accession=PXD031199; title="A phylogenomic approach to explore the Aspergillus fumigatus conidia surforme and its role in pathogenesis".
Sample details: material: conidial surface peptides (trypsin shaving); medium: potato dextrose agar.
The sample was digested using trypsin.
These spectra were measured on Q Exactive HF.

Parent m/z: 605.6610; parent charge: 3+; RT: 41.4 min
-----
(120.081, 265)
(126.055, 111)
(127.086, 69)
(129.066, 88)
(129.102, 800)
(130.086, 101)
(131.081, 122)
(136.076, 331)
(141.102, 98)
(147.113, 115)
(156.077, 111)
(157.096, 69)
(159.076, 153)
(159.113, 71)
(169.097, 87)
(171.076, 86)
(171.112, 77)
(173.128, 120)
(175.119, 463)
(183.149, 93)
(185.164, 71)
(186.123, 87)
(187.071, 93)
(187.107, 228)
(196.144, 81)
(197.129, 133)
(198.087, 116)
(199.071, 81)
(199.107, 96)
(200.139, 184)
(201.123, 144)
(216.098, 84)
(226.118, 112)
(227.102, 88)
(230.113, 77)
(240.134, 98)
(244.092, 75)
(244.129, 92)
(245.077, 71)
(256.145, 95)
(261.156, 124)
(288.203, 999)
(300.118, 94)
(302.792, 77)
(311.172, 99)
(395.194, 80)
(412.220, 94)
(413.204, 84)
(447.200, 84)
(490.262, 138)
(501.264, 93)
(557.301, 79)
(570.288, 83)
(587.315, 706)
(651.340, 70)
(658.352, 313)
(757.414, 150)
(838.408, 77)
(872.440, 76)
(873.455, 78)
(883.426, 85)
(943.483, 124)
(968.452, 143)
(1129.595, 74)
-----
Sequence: QSLTQKSVADVAPSDLR, 0.50; QSLTQKSVADVAPSDIR, 0.50
Peak assignments for the first candidate:
-----
(120.081, 265) [none]
(126.055, 111) [none]
(127.086, 69) [none]
(129.066, 88) [none]
(129.102, 800) [none]
(130.086, 101) [none]
(131.081, 122) [none]
(136.076, 331) [none]
(141.102, 98) [none]
(147.113, 115) [none]
(156.077, 111) [none]
(157.096, 69) [none]
(159.076, 153) [none]
(159.113, 71) [none]
(169.097, 87) [none]
(171.076, 86) [none]
(171.112, 77) [none]
(173.128, 120) [none]
(175.119, 463) [y1]
(183.149, 93) [none]
(185.164, 71) [none]
(186.123, 87) [none]
(187.071, 93) [none]
(187.107, 228) [none]
(196.144, 81) [none]
(197.129, 133) [none]
(198.087, 116) [b2-H2O]
(199.071, 81) [b2-NH3]
(199.107, 96) [none]
(200.139, 184) [none]
(201.123, 144) [none]
(216.098, 84) [b2]
(226.118, 112) [none]
(227.102, 88) [none]
(230.113, 77) [none]
(240.134, 98) [none]
(244.092, 75) [none]
(244.129, 92) [none]
(245.077, 71) [none]
(256.145, 95) [none]
(261.156, 124) [none]
(288.203, 999) [y2]
(300.118, 94) [PSD internal]
(302.792, 77) [none]
(311.172, 99) [b3-H2O]
(395.194, 80) [none]
(412.220, 94) [b4-H2O]
(413.204, 84) [b4-NH3]
(447.200, 84) [none]
(490.262, 138) [y4]
(501.264, 93) [none]
(557.301, 79) [none]
(570.288, 83) [y5-NH3]
(587.315, 706) [y5]
(651.340, 70) [none]
(658.352, 313) [y6]
(757.414, 150) [y7]
(838.408, 77) [none]
(872.440, 76) [y8]
(873.455, 78) [none]
(883.426, 85) [none]
(943.483, 124) [y9]
(968.452, 143) [none]
(1129.595, 74) [none]
-----